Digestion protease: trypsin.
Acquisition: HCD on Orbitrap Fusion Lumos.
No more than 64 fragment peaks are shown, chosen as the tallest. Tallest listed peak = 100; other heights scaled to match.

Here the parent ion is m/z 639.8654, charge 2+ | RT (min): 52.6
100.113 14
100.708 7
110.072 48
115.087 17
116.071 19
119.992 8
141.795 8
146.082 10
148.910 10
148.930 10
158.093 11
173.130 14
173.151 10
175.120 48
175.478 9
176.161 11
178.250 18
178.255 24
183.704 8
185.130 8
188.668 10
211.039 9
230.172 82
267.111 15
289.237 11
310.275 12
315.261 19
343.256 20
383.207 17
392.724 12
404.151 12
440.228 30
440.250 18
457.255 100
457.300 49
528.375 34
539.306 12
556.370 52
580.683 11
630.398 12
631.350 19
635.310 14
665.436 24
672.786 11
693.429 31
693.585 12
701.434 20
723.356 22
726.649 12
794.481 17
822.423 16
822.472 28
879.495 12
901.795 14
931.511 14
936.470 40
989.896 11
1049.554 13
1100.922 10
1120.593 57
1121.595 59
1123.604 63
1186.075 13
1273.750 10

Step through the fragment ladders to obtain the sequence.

In neutral form, the 2+ precursor at m/z 639.8654 has a mass of 1277.716 Da.

For the y series, read from the C-terminus and start from water plus a proton (19.018):
y1 175.120: +156.102 = R
y 457.255: +282.135 = a stretch that the mass alone does not identify
y 723.356: +266.101 = a gap, perhaps E + H
y 822.423: +99.067 = V
y 936.470: +114.047 = N
Last y ion to MH+: 342.25 = L/I with the terminal +229.16

b series, N-terminal residue first, counted from a proton (1.007):
b1 343.256: +342.249 = L/I with the terminal +229.16
b2 457.300: +114.044 = N
b3 556.370: +99.070 = V
b4 693.429: +137.059 = H
b5 822.472: +129.043 = E
b6 879.495: +57.023 = G
Gap between the last b ion and the whole peptide (MH+, less water): 381.22 = a stretch that the mass alone does not identify

b 879.495 plus y 175.120 differs from the neutral mass plus two protons by 225.12 = a gap, perhaps P + Q

These steps get as far as [+229.1629]-LNVHEG[gap 225.12]R, leaving the gaps open. L is written for L/I.

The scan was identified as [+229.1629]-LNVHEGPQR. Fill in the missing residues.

PQ accounts for the 225.12 gap (calc. 225.111).
The peptide's calculated mass is 1277.704 Da.

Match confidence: 99%
Ion assignments:
- 110.072: H immonium
- 158.093: y1-17
- 175.120: y1
- 230.172: intact tag
- 267.111: internal HE
- 315.261: a1
- 343.256: b1
- 383.207: y3-17
- 440.228: y4-17
- 440.250: b6^2+
- 457.255: y4
- 457.300: b2
- 528.375: a3
- 556.370: b3
- 631.350: prec-17^2+
- 665.436: a4
- 693.429: b4
- 723.356: y6
- 794.481: a5
- 822.423: y7
- 822.472: b5
- 879.495: b6
- 936.470: y8